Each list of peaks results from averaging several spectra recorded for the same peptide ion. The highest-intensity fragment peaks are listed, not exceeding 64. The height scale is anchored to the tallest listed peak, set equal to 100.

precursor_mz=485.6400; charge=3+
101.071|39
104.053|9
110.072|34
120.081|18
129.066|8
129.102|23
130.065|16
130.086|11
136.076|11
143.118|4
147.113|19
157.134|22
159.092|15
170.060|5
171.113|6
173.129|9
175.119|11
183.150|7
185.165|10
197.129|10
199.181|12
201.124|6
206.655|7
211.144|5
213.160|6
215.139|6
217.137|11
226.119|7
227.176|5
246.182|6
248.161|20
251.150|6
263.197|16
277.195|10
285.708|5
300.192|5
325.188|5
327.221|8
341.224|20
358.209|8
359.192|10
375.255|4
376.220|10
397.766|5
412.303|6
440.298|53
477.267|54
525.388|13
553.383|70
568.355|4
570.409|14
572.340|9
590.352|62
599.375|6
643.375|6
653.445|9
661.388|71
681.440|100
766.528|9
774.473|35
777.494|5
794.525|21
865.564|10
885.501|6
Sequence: ARVLLQLALTQTK (very strong, 99%)
Modifications: none
Explained intensity: 72%
Backbone bonds with an ion: 9 of 12
From protein: L-asparaginase 2 (ansB, P00805)
Residues: 324-336
Residues whose order the peaks leave open: A1-L4
What each peak is: 101.071: immonium Q, 129.102: y1-H2O, 130.086: y1-NH3, 147.113: y1, 185.165: VL-CO internal, 197.129: LT-H2O internal, 199.181: LL-CO internal, 213.160: VL internal, 215.139: LT internal, 227.176: LL internal, 248.161: y2, 277.195: b5++, 341.224: b6++, 358.209: y3-H2O, 359.192: y3-NH3, 376.220: y3, 397.766: b7++, 412.303: a4, 440.298: b4, 477.267: y4, 525.388: a5, 553.383: b5, 572.340: y5-H2O, 590.352: y5, 643.375: y6-H2O, 653.445: a6, 661.388: y6, 681.440: b6, 766.528: a7, 774.473: y7, 777.494: b7-NH3, 794.525: b7, 865.564: b8, 885.501: y8-NH3

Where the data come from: Sample from Escherichia coli. Fragment ions were generated by HCD.